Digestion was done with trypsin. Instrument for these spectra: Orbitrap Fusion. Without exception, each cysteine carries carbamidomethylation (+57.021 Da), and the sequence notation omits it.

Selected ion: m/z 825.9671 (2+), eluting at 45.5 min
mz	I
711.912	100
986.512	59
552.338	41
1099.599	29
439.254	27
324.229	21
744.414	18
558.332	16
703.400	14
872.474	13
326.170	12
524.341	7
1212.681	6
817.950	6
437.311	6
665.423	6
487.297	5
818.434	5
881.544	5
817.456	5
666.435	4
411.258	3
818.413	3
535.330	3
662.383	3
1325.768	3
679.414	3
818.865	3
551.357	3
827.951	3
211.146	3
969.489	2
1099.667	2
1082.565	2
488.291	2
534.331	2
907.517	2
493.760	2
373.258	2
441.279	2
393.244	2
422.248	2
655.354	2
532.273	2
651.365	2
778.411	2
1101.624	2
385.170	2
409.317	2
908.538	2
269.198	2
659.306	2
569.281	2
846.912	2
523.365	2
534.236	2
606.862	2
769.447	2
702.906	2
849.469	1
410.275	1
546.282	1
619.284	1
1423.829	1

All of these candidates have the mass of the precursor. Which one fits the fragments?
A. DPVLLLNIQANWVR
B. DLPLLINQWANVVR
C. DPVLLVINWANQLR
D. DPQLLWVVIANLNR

B: DLPLLINQWANVVR. b and y ion matches: 0 for A, 16 for B, 0 for C and 0 for D.

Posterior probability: 0.99
Matched peaks: 711.912 y12²⁺ | 986.512 y8 | 552.338 b5 | 1099.599 y9 | 439.254 b4 | 324.229 internal-LPL | 744.414 y6 | 558.332 y5 | 703.400 y12-NH3²⁺ | 872.474 y7 | 326.170 b3 | 524.341 a5 | 1212.681 y10 | 817.950 p-NH3²⁺ iso1 | 437.311 internal-LPLL | 665.423 b6 | 487.297 y4 | 817.456 p-NH3²⁺ | 411.258 a4 | 1325.768 y11 | 679.414 internal-PLLINQ | 551.357 internal-PLLIN | 969.489 y8-NH3 | 1082.565 y9-NH3 | 534.331 b5-H2O | 907.517 b8 | 493.760 y8²⁺ | 373.258 y3